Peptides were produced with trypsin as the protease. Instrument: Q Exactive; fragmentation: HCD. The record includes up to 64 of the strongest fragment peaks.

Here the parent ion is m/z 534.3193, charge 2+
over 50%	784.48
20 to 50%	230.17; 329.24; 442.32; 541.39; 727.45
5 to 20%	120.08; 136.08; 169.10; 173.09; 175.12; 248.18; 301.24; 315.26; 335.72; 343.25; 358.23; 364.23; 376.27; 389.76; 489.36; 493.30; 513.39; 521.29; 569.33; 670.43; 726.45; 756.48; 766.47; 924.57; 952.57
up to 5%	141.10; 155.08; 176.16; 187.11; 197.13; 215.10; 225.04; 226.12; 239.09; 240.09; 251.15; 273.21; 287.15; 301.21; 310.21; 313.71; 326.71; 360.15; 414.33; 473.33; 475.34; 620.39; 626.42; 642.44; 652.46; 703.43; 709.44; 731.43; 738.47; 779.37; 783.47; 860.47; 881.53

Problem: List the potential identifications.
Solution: {"[TMT6plex]-VLVEGGPAP": "very strong, 99%"}

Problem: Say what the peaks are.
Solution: 784.48: b6; 442.32: b2; 541.39: b3; 230.17: intact tag; 329.24: b1; 727.45: b5; 670.43: b4; 766.47: b6-H2O; 301.24: a1; 756.48: a6; 924.57: a8; 513.39: a3; 169.10: y2-H2O; 952.57: b8; 709.44: b5-H2O; 187.11: y2; 414.33: a2; 881.53: b7; 642.44: a4; 155.08: GP internal; 226.12: GPA internal

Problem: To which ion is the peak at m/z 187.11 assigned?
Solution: The peak at m/z 187.11 is assigned to y2, which represents the last 2 residues (AP), charge 1+.

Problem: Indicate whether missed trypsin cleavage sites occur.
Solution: Zero missed sites.

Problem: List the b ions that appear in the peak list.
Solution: b1, b2, b3, b4, b5, b6, b7 and b8.